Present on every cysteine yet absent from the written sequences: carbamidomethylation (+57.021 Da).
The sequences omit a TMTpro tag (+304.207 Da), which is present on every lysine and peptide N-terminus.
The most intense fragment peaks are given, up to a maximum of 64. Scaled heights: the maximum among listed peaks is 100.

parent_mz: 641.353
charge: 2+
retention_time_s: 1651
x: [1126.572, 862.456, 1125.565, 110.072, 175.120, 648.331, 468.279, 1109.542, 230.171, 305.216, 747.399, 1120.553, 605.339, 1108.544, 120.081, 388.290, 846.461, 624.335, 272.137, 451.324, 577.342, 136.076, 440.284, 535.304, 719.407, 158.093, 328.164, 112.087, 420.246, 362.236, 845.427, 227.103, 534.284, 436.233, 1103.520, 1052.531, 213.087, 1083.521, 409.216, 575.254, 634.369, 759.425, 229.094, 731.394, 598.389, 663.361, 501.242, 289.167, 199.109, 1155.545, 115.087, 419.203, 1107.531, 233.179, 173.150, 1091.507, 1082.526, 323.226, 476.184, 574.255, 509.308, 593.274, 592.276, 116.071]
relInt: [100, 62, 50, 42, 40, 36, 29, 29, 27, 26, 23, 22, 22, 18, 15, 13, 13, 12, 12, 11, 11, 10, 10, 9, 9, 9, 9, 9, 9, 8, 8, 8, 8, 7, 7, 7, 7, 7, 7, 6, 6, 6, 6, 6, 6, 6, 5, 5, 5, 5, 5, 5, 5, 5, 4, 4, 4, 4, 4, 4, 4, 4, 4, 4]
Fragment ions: imm(R-NH3) at 112.087, imm(F) at 120.081, y1-NH3 at 158.093, y1 at 175.120, y2-NH3 at 272.137, y2 at 289.167, tag ion at 305.216, int(NNV) at 328.164, y3-NH3 at 419.203, b1 at 420.246, y3 at 436.233, b2 at 534.284, y4 at 535.304, y5 at 634.369, b3 at 648.331, a4 at 719.407, y6-NH3 at 731.394, b4 at 747.399, y7-NH3 at 845.427, b5 at 846.461, y7 at 862.456
Peptide call: DNNVVFNR
Estimated confidence: 0.90
Not ruled out: nothing close
PTMs: only the fixed ones | Molecular formula: C49[13C]7H89N15[15N]2O17 | Backbone bonds with an ion: 7 of 7 | Protein's organism: Mus musculus | Neutral mass: 1280.691 Da

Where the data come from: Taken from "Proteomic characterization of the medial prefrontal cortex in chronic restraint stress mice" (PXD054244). This one is from Mus musculus. Recorded for this sample: material: medial prefrontal cortex. Peptides were produced with trypsin as the protease. The experiment used Orbitrap Fusion Lumos as its mass spectrometer.